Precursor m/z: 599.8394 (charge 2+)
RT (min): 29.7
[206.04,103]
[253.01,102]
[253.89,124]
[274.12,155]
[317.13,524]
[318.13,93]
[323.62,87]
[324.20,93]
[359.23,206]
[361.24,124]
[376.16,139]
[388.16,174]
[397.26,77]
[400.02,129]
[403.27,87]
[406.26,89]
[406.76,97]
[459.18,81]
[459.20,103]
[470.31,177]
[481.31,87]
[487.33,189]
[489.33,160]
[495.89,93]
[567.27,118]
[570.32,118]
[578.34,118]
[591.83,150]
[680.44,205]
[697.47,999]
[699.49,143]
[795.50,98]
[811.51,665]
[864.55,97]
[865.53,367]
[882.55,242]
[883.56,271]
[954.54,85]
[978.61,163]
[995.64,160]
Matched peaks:
y3 359.23
y4 487.33
y6 697.47
y7 811.51
y7++ 406.26
y8 882.55
y9 995.64
b2 317.13
b3 388.16
y4-NH3 470.31
y6-NH3 680.44
y8-NH3 865.53
y9-NH3 978.61
Candidate: (carb)-C(cam)IANPIKLAR (90%)
Theoretical neutral mass: 1197.6652 Da
Matched intensity: 57%
Bond coverage: 6 of 9
Order not shown by the fragments: P5-I6, L8-R10

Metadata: The sample under study is from Ovis aries. enzyme=trypsin. Acquired on timsTOF Pro.